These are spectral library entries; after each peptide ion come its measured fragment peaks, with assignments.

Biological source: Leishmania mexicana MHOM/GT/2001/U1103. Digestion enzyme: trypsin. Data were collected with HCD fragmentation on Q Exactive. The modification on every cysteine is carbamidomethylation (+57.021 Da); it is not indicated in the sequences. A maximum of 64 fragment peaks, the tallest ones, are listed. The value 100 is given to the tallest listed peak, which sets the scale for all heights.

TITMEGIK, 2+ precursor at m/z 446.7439
• 187.0716:3 int(EG)
• 187.1441:100 a2
• 205.1003:14 int(TM-CO)
• 215.0843:2 int(TM-H2O)
• 215.1389:7 b2
• 233.0950:14 int(TM)
• 249.1597:6
• 254.1492:2
• 260.1965:5 y2
• 261.0895:3 int(ME)
• 272.1604:3
• 288.1188:2
• 301.1575:2
• 317.2183:16 y3
• 318.1115:7 int(MEG)
• 344.1258:2 int(TME-H2O)
• 346.1058:1
• 360.0291:2
• 361.0269:2
• 362.1375:4 int(TME)
• 383.1933:2
• 401.1492:4
• 401.2050:1
• 403.2014:2
• 417.2451:2
• 418.2429:1
• 419.1589:15 int(TMEG)
• 428.2502:8 y4-H2O
• 456.2470:1
• 504.2483:5
• 514.2308:2
• 517.3103:2
• 518.2924:5
• 532.2425:2
• 577.3005:7 y5
• 611.3491:2
• 615.3473:7
• 634.3265:1
• 660.3395:2 y6-H2O
• 678.3484:34 y6
• 688.3325:2
Assignment confidence: near certain

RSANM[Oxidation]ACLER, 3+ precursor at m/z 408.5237
• 187.0720:13
• 189.0870:6
• 199.0704:5
• 217.0813:6
• 221.1028:6
• 234.1217:9
• 239.1132:5
• 244.1415:4 b2
• 246.1268:17
• 246.1550:6
• 249.0985:9
• 252.0978:3
• 256.6315:9
• 267.1107:11
• 269.1260:6
• 269.6403:21
• 278.1537:3
• 285.1345:3
• 286.1495:3 y2-H2O
• 287.1353:7 y2-NH3
• 287.1824:7 a3
• 288.6312:7 b5++
• 292.1519:3
• 294.1821:3
• 304.1612:20 y2
• 315.1770:19 b3
• 332.2036:9
• 336.1291:3
• 349.6556:3
• 354.1405:9
• 358.2201:3
• 386.1565:3
• 390.2083:7
• 400.2198:3 y3-NH3
• 401.2263:21 a4
• 416.2991:3
• 417.2458:40 y3
• 429.2203:100 b4
• 430.2153:12
• 431.2374:13
• 472.2527:8
• 484.2595:10
• 489.2779:11
• 512.2563:9 b5-CH4SO
• 513.3151:3
• 530.2985:10
• 538.2765:3
• 555.3001:3
• 560.2501:7 y4-NH3
• 576.2555:13 b5
• 577.2755:47 y4
• 600.3350:6
• 617.3705:21
• 619.2974:7
• 620.2431:6
• 629.3694:6
• 647.3056:3
• 648.3143:25 y5
• 658.2970:8
• 705.3480:8
• 746.4187:14
• 747.4113:3
• 816.4282:2
• 833.4496:24
Assignment confidence: very likely

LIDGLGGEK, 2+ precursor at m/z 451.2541
• 183.1126:3
• 186.1237:2
• 187.0712:4 int(GE)
• 195.0900:1
• 196.1445:3
• 197.1280:3
• 199.1804:100 a2
• 201.0862:1
• 201.1234:2 int(ID-CO)
• 202.4397:1
• 222.1224:1
• 223.1091:2
• 227.1752:6 b2
• 228.1331:2 int(GLG)
• 229.1180:3 int(ID)
• 230.0773:1
• 231.8885:1
• 235.1184:6
• 240.1344:9
• 241.1175:1
• 244.0930:8 int(GGE)
• 245.0763:1
• 250.1904:1
• 257.0764:2
• 258.1443:25 y2-H2O
• 266.1618:2
• 267.0974:1
• 276.1550:12 y2
• 286.1390:16 int(IDG)
• 297.1545:2
• 298.1386:6
• 315.1683:2 y3-H2O
• 333.1769:32 y3
• 343.1594:3 int(DGLG)
• 343.6053:1
• 352.1970:2
• 354.1744:3
• 359.1191:3
• 369.1757:2
• 370.1585:2
• 371.2264:2
• 372.1868:14 y4-H2O
• 372.3102:2
• 382.1714:2
• 386.1975:2 y8-NH3++
• 390.1979:73 y4
• 396.1845:2
• 400.1826:2
• 414.1993:2
• 426.2002:2
• 427.1813:2
• 483.2227:3
• 501.2312:2
• 503.2820:14 y5
• 511.2120:3
• 525.2687:3
• 529.2233:6
• 560.3035:63 y6
• 617.6312:2
• 657.3174:11 y7-H2O
• 658.3066:3 y7-NH3
• 675.3301:100 y7
• 788.4138:24 y8
• 885.4557:2
Assignment confidence: near certain